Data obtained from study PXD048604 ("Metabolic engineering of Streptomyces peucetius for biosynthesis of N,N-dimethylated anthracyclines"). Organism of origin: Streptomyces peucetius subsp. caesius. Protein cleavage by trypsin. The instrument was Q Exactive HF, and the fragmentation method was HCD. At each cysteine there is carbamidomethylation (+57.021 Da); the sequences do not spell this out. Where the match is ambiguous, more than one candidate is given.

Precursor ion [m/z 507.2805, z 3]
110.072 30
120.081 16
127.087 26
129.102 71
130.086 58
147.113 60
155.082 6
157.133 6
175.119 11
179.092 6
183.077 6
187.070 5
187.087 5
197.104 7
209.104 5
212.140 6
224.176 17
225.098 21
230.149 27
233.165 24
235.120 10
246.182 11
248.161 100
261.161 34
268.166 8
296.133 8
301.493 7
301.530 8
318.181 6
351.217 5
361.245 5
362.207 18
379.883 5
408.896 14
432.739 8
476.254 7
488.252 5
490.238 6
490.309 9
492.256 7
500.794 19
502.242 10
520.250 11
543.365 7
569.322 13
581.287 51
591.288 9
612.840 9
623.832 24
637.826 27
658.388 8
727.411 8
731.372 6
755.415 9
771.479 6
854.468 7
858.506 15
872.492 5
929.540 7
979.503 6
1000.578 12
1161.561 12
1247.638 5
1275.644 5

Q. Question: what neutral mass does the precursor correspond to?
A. 1518.820 Da, i.e. (m/z − 1.00728) × 3.

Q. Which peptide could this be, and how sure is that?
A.
* (-17.03)-QAISHAIDREGIVK	99%

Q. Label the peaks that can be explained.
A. y(1) (147.113), y(2) (246.182), y(6)++ (351.217), y(8) (929.540), y(9) (1000.578), y(9)++ (500.794), y(10)++ (569.322), y(11)++ (612.840), y(11)+++ (408.896), b(2) (183.077), b(5) (520.250), b(6) (591.288), b(9)++ (488.252), b(11) (1161.561), b(11)++ (581.287), b(12)++ (637.826), y(1)-H2O (129.102), y(1)-NH3 (130.086), b(5)-H2O (502.242), a(2) (155.082), a(3) (268.166), a(5) (492.256), internal-SHA (296.133), H immonium (110.072)